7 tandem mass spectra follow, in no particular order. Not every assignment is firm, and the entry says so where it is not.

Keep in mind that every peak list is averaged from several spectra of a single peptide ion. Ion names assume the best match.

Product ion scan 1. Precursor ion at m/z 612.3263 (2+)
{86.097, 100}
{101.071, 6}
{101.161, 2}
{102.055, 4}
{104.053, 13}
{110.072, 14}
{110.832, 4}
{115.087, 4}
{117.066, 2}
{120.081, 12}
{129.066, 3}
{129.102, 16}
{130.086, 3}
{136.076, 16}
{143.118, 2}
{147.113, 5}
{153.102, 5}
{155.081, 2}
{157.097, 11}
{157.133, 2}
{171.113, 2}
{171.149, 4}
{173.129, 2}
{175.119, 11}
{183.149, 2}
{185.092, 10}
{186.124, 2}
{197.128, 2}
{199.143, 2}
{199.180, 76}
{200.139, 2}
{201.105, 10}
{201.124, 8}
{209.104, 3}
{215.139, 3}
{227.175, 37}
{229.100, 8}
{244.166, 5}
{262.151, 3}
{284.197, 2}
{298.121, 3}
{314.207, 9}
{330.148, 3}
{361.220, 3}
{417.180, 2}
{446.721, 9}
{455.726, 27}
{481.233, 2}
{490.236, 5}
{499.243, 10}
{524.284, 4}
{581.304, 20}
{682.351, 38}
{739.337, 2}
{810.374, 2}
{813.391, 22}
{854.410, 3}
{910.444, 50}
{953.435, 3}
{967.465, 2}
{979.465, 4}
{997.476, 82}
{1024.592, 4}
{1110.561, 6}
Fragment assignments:
y1 175.119
y2 262.151
y3 361.220
y4 524.284
y5 581.304
y6 682.351
y7 813.391
y8 910.444
y8^2+ 455.726
y9 997.476
y9^2+ 499.243
y10 1110.561
b2 227.175
b3 314.207
y8-H2O^2+ 446.721
y9-H2O 979.465
y9-H2O^2+ 490.236
a2 199.180
internal SP-CO 157.097
internal IS-CO 173.129
internal SP 185.092
internal PM-CO 201.105
internal IS 201.124
internal PM 229.100
internal PMT 330.148
internal SPMT 417.180
immonium L/I 86.097
immonium M 104.053
immonium Y 136.076
Proposed peptide: IISPMTGYVSR
Confidence: very strong, 99%
Chemical formula: C54H90N14O16S; Calculated mass: 1222.6380 Da

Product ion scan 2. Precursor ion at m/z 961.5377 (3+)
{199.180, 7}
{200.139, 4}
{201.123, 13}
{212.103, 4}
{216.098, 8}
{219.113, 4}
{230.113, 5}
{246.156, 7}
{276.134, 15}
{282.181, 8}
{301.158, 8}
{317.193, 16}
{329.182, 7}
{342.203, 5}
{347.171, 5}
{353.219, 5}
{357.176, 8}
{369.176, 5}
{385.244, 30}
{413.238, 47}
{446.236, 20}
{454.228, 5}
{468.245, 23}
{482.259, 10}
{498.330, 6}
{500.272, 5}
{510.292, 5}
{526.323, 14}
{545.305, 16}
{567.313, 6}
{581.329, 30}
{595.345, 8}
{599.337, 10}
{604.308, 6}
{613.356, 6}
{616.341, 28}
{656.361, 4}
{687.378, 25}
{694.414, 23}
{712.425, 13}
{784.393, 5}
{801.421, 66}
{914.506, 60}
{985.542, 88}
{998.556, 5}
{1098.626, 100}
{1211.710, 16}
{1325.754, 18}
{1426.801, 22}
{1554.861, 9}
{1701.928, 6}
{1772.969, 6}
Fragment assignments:
y2 246.156
y3 317.193
y4 446.236
y5 545.305
y6 616.341
y7 687.378
y8 801.421
y9 914.506
y10 985.542
y11 1098.626
y12 1211.710
y13 1325.754
y14 1426.801
y15 1554.861
y16 1701.928
y17 1772.969
b4 413.238
b5 526.323
b6 613.356
b7 712.425
y8-NH3 784.393
b6-H2O 595.345
b7-H2O 694.414
a4 385.244
a5 498.330
internal IS 201.123
internal QT-H2O 212.103
internal TN 216.098
internal AF 219.113
internal QT 230.113
internal FQ 276.134
internal TNI 329.182
internal DII 342.203
internal AFQ 347.171
internal DGIA 357.176
Proposed peptide: IADIISVIDGIAFQTNILALNAAVEAAR
Confidence: very strong, 99%
Chemical formula: C129H216N34O40; Calculated mass: 2881.5913 Da

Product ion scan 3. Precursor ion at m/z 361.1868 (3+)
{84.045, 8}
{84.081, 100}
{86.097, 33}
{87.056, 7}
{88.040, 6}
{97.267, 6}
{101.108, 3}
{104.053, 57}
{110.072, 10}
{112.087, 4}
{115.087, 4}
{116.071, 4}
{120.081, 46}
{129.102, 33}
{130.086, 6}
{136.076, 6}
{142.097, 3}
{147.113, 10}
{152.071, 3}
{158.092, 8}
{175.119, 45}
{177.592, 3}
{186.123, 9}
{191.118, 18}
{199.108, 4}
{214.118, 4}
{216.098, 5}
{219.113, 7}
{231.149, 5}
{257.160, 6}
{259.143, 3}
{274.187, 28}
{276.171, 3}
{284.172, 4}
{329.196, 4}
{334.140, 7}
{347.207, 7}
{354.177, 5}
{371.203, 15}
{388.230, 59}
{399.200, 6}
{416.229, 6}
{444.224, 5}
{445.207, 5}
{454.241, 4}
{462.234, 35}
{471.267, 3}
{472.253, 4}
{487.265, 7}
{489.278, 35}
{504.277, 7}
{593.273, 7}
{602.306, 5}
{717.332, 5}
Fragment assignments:
y1 175.119
y2 274.187
y3 388.230
y4 489.278
b2 276.171
b3 347.207
b4 462.234
b5 593.273
y1-NH3 158.092
y2-NH3 257.160
y3-NH3 371.203
y4-H2O 471.267
y4-NH3 472.253
y5-H2O 602.306
y6-H2O 717.332
b2-NH3 259.143
b3-H2O 329.196
b4-H2O 444.224
b4-NH3 445.207
a1 101.108
internal NV-CO 186.123
internal FA-CO 191.118
internal NV 214.118
internal TN 216.098
internal FA 219.113
internal FAD 334.140
immonium K-NH3 84.081
immonium N 87.056
immonium D 88.040
immonium M 104.053
immonium R-NH3 112.087
immonium F 120.081
Proposed peptide: KFADMTNVR
Confidence: very strong, 99%
Chemical formula: C46H76N14O14S; Calculated mass: 1080.5386 Da

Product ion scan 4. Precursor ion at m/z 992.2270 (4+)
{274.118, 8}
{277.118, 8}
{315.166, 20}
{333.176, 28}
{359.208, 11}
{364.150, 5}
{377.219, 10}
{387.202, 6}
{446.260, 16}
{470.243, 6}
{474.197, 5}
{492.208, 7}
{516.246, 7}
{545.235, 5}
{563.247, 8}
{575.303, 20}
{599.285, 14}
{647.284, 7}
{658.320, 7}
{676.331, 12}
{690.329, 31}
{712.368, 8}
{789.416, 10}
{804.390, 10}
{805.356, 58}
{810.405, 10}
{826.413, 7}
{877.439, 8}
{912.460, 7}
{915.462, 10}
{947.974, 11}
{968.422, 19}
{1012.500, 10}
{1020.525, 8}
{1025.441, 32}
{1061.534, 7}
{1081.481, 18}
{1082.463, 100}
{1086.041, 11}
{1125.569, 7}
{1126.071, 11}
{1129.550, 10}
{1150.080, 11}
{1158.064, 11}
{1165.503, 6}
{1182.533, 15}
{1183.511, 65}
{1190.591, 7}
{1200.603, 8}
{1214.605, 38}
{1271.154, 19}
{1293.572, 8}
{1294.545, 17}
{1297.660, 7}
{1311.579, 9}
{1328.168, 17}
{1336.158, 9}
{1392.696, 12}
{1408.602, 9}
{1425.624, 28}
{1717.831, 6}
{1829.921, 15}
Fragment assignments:
y3 333.176
y4 446.260
y5 575.303
y6 690.329
y7 805.356
y8 968.422
y9 1025.441
y10 1082.463
y11 1183.511
y12 1311.579
y13 1425.624
b7 676.331
b8 789.416
b17 1829.921
b17^2+ 915.462
b19^2+ 1020.525
b20^2+ 1086.041
b21^2+ 1150.080
b22^2+ 1214.605
b23^2+ 1271.154
b24^2+ 1328.168
y3-H2O 315.166
y11-H2O 1165.503
y12-H2O 1293.572
y12-NH3 1294.545
y12-H2O^2+ 647.284
b4-H2O 387.202
b5-H2O 516.246
b7-H2O 658.320
internal FE 277.118
internal SFE 364.150
internal PLMQ 470.243
internal PLMQE 599.285
internal PLMQEI 712.368
Proposed peptide: IGSFEAALLAYVDRDHAPLMQEINQTGGYN[+0.9840]DEIEGK
Confidence: very strong, 99%
Chemical formula: C173H265N45O60S; Calculated mass: 3964.8789 Da

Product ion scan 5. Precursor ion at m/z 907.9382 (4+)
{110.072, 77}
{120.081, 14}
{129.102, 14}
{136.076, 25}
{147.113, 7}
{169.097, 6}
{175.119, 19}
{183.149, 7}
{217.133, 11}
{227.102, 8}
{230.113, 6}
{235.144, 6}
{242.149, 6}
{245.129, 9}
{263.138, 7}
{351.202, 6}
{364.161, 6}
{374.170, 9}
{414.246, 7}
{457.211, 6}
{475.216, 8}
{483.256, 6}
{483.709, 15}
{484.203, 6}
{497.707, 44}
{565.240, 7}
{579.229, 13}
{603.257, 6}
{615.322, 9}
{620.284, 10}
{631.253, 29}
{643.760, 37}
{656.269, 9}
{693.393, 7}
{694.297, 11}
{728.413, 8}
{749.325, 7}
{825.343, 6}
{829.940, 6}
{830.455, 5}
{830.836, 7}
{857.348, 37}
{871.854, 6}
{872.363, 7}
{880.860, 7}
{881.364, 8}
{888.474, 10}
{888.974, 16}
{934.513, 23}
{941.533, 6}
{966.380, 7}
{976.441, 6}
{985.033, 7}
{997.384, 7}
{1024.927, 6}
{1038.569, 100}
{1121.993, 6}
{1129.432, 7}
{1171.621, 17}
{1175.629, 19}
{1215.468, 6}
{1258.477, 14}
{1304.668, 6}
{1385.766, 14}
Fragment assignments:
y1 147.113
y6 694.297
y7 825.343
y9 997.384
b16^2+ 888.974
y1-H2O 129.102
y5-H2O 579.229
b7-H2O^2+ 351.202
immonium H 110.072
immonium Y 136.076
Proposed peptide: IIAVGHQHHLN[+0.9840]VVGWNPGPALSVSM[+15.9949]GDMPDDGYK
Confidence: very weak, 30%
Runners-up: IIAVGHQHHLNVVGWN[+0.9840]PGPALSVSM[+15.9949]GDMPDDGYK (very weak, 25%); something else (weak, 45%)
The peaks do not settle the modification site.

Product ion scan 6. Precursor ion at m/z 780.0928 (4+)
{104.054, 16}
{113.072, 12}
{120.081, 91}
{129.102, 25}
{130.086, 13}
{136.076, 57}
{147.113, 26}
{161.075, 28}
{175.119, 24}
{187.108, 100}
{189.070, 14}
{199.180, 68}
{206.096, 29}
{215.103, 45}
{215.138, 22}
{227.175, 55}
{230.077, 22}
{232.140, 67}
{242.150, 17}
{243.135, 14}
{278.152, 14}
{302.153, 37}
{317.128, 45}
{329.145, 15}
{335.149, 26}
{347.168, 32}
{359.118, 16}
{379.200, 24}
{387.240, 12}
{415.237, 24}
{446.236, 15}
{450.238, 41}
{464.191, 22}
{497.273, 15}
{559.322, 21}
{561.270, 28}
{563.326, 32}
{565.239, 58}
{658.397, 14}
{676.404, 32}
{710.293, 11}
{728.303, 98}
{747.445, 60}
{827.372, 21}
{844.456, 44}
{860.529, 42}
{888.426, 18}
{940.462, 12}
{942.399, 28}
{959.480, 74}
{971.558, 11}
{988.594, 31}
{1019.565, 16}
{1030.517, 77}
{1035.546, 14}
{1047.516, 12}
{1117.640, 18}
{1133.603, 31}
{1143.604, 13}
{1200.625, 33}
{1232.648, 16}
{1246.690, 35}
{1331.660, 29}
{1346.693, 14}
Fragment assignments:
y1 175.119
y2 335.149
y3 464.191
y4 565.239
y5 728.303
y6 827.372
y7 942.399
b5 561.270
y5-H2O 710.293
b5-CH4SO 497.273
immonium M 104.054
immonium F 120.081
immonium Y 136.076
Proposed peptide: KDAM[+15.9949]VPMGGLLC[+57.0215]M[+15.9949]KDDSFFDVYTEC[+57.0215]R
Confidence: weak, 45%
Runners-up: KDAM[+15.9949]VPM[+15.9949]GGLLC[+57.0215]MKDDSFFDVYTEC[+57.0215]R (weak, 45%)
The peaks do not settle the modification site.

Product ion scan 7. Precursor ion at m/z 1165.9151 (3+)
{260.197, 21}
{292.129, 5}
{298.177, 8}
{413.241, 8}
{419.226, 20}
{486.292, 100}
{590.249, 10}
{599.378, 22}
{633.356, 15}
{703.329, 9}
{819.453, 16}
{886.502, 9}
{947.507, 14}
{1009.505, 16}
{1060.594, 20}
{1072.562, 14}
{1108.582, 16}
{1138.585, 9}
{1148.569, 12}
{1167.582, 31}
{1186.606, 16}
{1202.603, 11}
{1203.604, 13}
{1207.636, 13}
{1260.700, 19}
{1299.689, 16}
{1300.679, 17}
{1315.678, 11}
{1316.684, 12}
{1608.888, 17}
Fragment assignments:
y2 260.197
y4 486.292
y5 599.378
y8 886.502
y10 1072.562
y11 1186.606
y12 1299.689
y15 1608.888
b5 590.249
b6 703.329
internal QY 292.129
internal SPL 298.177
y12 iso1 1300.679
Proposed peptide: ITDEMLM[+15.9949]SASETLAQYSPLVLNGEGMVLPELK
Confidence: strong, 85%
Runners-up: something else (very weak, 15%)
Chemical formula: C152H251N35O52S3; Calculated mass: 3494.7234 Da

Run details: The sample comes from Escherichia coli. Method used for fragmentation: HCD.